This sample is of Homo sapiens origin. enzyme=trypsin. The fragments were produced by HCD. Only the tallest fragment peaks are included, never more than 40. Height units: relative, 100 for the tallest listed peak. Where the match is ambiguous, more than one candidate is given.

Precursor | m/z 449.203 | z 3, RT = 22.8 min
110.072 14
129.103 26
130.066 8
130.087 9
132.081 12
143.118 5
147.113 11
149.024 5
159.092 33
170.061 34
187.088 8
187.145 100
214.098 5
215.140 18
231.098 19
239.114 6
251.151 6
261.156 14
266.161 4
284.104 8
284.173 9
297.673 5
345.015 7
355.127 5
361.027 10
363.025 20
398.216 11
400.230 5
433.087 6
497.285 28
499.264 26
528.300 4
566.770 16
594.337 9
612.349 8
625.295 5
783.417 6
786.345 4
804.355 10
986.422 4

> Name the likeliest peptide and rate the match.
WNDM[Oxidation]GNITHNK
Estimated confidence: very strong, 99%

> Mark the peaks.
[(110.072, "Imm-H"), (129.103, "y1-H2O"), (130.087, "y1-NH3"), (147.113, "y1"), (159.092, "Imm-W"), (261.156, "y2"), (284.104, "b2-NH3"), (297.673, "y5-H2O(2+)"), (398.216, "y3"), (499.264, "y4"), (594.337, "y5-H2O"), (612.349, "y5"), (783.417, "y7")]

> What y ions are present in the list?
y1, y2, y3, y4, y5 and y7.

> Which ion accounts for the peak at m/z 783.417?
m/z 783.417: y7, the last 7 residues (GNITHNK), charge 1+.

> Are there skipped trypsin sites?
Zero.